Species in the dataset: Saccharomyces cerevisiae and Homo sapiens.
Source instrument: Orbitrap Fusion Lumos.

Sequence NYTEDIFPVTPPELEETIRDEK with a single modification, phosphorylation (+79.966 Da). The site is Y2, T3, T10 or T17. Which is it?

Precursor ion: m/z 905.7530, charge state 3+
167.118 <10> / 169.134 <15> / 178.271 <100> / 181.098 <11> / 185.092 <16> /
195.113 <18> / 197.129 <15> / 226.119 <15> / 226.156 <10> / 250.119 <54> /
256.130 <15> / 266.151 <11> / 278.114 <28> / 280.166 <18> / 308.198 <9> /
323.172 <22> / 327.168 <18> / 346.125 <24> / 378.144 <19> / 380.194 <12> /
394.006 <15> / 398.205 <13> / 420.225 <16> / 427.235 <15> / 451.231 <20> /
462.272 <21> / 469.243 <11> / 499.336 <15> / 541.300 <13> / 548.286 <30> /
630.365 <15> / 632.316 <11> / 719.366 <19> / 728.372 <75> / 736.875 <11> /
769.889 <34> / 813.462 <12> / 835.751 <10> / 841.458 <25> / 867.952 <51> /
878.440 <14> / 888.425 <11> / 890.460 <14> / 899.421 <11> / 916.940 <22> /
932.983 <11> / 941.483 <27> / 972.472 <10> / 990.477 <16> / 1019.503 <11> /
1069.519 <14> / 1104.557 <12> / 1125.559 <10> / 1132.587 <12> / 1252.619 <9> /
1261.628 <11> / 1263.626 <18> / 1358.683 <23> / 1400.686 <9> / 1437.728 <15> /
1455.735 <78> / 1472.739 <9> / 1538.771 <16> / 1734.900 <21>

The residue carrying it is T10: NYTEDIFPVT[Phospho]PPELEETIRDEK. Judged by y15^2 at 916.940 and y16^2 at 990.477, the fit is to T10 and not to T3. There is a fit between y12^2 at 728.372, y11 at 1358.683 and y12 at 1455.735 and T10, and none between y12^2 at 728.372, y11 at 1358.683 and y12 at 1455.735 and T17. The modification must be on T10, not on Y2, to fit b2 at 278.114, y15^2 at 916.940 and y16^2 at 990.477.

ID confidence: 99%
Fragment assignments: 890.460 = y7; 1019.503 = y8; 1132.587 = y9; 1261.628 = y10; 1358.683 = y11; 1455.735 = y12; 728.372 = y12^2; 916.940 = y15^2; 990.477 = y16^2; 278.114 = b2; 1437.728 = y12-H2O; 719.366 = y12-H2O^2; 1538.771 = y13-H3PO4; 769.889 = y13-H3PO4^2; 1734.900 = y15-H3PO4; 867.952 = y15-H3PO4^2; 941.483 = y16-H3PO4^2; 250.119 = a2; 167.118 = PP-CO internal; 169.134 = PV-CO internal; 195.113 = PP internal; 197.129 = PV internal; 346.125 = TED internal; 378.144 = PVT[Phospho] internal